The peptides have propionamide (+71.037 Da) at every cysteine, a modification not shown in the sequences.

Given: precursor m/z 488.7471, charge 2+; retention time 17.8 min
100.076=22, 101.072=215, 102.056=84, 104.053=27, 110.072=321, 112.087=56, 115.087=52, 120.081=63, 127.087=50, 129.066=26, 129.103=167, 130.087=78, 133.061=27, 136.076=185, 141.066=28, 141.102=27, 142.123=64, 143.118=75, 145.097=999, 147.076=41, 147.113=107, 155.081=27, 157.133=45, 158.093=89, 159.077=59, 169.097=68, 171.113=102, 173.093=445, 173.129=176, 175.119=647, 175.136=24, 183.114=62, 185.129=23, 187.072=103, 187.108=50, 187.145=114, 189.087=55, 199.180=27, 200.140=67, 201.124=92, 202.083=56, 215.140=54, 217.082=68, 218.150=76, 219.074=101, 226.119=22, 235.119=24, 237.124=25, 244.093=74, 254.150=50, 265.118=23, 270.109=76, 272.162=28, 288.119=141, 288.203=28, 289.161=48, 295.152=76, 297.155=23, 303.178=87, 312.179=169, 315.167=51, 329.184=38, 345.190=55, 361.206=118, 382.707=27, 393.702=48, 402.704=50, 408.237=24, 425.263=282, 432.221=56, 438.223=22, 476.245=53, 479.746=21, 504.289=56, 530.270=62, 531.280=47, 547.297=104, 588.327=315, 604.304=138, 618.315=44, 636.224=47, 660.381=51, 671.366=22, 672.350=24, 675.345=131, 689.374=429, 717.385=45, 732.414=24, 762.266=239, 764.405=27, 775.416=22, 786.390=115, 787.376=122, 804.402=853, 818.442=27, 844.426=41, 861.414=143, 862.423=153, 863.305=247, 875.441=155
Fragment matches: 175.119: y1+, 312.179: y2+, 425.263: y3+, 588.327: y4+, 689.374: y5+, 345.190: y5++, 804.402: y6+, 402.704: y6++, 875.441: y7+, 438.223: y7++, 173.093: b2+, 288.119: b3+, 158.093: y1-NH3+, 295.152: y2-NH3+, 408.237: y3-NH3+, 671.366: y5-H2O+, 672.350: y5-NH3+, 786.390: y6-H2O+, 787.376: y6-NH3+, 393.702: y6-H2O++, 155.081: b2-H2O+, 270.109: b3-H2O+, 145.097: a2+, 479.746: parent-H2O++, 159.077: internal AD-CO, 187.072: internal AD, 189.087: internal DT-CO, 217.082: internal DT, 237.124: internal TY-CO, 265.118: internal TY, 110.072: immonium H, 112.087: immonium R-NH3, 136.076: immonium Y
Proposed peptide: TADTYLHR, 0.99
Modifications: none | Formula: C42H65N13O14 | Intensity explained: 57% | Backbone bonds with an ion: 7 of 7

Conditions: The sample was digested using trypsin. Analysis was carried out on Q Exactive.